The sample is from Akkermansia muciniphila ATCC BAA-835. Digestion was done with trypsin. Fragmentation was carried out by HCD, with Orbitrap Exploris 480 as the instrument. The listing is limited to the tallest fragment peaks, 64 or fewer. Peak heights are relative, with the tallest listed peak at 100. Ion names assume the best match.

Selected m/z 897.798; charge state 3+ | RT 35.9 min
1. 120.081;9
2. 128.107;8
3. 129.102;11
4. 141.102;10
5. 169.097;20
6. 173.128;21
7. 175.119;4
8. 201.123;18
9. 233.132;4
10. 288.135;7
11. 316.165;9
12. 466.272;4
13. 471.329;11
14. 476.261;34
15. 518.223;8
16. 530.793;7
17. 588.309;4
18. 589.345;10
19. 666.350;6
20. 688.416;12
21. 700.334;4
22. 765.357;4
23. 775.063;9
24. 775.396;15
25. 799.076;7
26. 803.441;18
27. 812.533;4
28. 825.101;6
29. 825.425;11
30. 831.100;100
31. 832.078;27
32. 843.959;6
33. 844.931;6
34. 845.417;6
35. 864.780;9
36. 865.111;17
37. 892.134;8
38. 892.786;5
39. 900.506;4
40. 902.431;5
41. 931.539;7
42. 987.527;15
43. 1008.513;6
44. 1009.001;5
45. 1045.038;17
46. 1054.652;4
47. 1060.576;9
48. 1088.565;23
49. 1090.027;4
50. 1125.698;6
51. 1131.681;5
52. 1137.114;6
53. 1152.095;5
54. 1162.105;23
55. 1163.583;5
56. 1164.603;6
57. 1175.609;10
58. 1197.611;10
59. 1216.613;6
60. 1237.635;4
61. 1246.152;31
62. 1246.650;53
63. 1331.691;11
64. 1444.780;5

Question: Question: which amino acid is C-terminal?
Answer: Residue: arginine (R).

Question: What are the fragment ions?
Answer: 175.119 (y1+ +R), 476.261 (y4+ +PFG), 589.345 (y5+ +I), 688.416 (y6+ +V), 803.441 (y7+ +D), 931.539 (y8+ +K), 466.272 (y8++), 1060.576 (y9+ +E), 530.793 (y9++), 1175.609 (y10+ +D), 588.309 (y10++), 1331.691 (y12+ +GV), 666.350 (y12++), 1444.780 (y13+ +L), 843.959 (y15++ +NK), 900.506 (y16++ +I), 987.527 (y17++ +C(pam)), 1045.038 (y18++ +D), 1088.565 (y19++ +S), 1162.105 (y20++ +F), 1197.611 (y21++ +A), 1246.152 (y22++ +P), 864.780 (y23+++ +T), 201.123 (b2+ +VT), 1237.635 (y22-NH3++), 700.334 (b7-H2O+), 173.128 (a2+), 892.134 (precursor-NH3+++), 141.102 (PA-CO internal), 169.097 (PA internal), 316.165 (PAF internal), 518.223 (PAFSD internal), 120.081 (imm F), 865.111 (y23+++ iso1), 1246.650 (y22++ iso1)

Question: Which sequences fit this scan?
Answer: VTPAFSDC(pam)INKLGVDEKDVIPFGR
Assignment confidence: good